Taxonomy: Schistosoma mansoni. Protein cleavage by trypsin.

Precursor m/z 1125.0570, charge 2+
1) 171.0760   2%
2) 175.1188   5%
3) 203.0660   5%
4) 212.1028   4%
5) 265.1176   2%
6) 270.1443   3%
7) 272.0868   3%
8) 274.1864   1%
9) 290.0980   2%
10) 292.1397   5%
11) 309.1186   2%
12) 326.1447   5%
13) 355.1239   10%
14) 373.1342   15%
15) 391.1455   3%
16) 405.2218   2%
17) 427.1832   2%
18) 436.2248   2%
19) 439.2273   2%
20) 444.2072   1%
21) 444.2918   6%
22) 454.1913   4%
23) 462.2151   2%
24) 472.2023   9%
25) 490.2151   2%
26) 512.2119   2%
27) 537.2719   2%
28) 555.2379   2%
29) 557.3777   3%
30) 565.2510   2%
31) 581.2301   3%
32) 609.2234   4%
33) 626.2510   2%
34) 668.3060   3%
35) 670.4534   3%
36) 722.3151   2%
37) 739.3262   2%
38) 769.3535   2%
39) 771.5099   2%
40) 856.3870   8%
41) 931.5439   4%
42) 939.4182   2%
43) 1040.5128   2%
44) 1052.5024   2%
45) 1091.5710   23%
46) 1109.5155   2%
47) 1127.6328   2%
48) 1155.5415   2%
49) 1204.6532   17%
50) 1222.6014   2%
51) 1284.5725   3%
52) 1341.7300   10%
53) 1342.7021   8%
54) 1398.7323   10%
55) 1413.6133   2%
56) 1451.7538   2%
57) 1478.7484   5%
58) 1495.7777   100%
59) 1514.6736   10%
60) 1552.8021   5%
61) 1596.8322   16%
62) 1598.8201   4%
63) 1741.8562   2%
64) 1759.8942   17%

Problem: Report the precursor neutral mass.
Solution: It comes to 2248.099 Da, via (m/z − 1.00728) × 2.

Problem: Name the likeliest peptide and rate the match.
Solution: SDSTVYTPGHLC[Carbamidomethyl]C[Carbamidomethyl]TLIGIVR (confidence 0.99)

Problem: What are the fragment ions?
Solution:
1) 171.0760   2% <none>
2) 175.1188   5% <y1+>
3) 203.0660   5% <b2+>
4) 212.1028   4% <none>
5) 265.1176   2% <internal-YT>
6) 270.1443   3% <none>
7) 272.0868   3% <b3-H2O+>
8) 274.1864   1% <y2+>
9) 290.0980   2% <b3+>
10) 292.1397   5% <internal-PGH>
11) 309.1186   2% <none>
12) 326.1447   5% <none>
13) 355.1239   10% <none>
14) 373.1342   15% <b4-H2O+>
15) 391.1455   3% <b4+>
16) 405.2218   2% <internal-PGHL>
17) 427.1832   2% <none>
18) 436.2248   2% <none>
19) 439.2273   2% <none>
20) 444.2072   1% <none>
21) 444.2918   6% <y4+>
22) 454.1913   4% <none>
23) 462.2151   2% <none>
24) 472.2023   9% <b5-H2O+>
25) 490.2151   2% <b5+>
26) 512.2119   2% <none>
27) 537.2719   2% <none>
28) 555.2379   2% <none>
29) 557.3777   3% <y5+>
30) 565.2510   2% <internal-PGHLC[Carbamidomethyl]>
31) 581.2301   3% <none>
32) 609.2234   4% <none>
33) 626.2510   2% <none>
34) 668.3060   3% <none>
35) 670.4534   3% <y6+>
36) 722.3151   2% <none>
37) 739.3262   2% <none>
38) 769.3535   2% <none>
39) 771.5099   2% <y7+>
40) 856.3870   8% <none>
41) 931.5439   4% <y8+>
42) 939.4182   2% <none>
43) 1040.5128   2% <none>
44) 1052.5024   2% <none>
45) 1091.5710   23% <y9+>
46) 1109.5155   2% <none>
47) 1127.6328   2% <none>
48) 1155.5415   2% <none>
49) 1204.6532   17% <y10+>
50) 1222.6014   2% <none>
51) 1284.5725   3% <none>
52) 1341.7300   10% <none>
53) 1342.7021   8% <none>
54) 1398.7323   10% <y12+>
55) 1413.6133   2% <none>
56) 1451.7538   2% <none>
57) 1478.7484   5% <y13-NH3+>
58) 1495.7777   100% <y13+>
59) 1514.6736   10% <none>
60) 1552.8021   5% <none>
61) 1596.8322   16% <y14+>
62) 1598.8201   4% <none>
63) 1741.8562   2% <none>
64) 1759.8942   17% <y15+>

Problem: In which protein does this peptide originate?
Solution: ATP-dependent 6-phosphofructokinase (G4VKA6), residues 718 to 737; it is shared, with other genes numbering 1.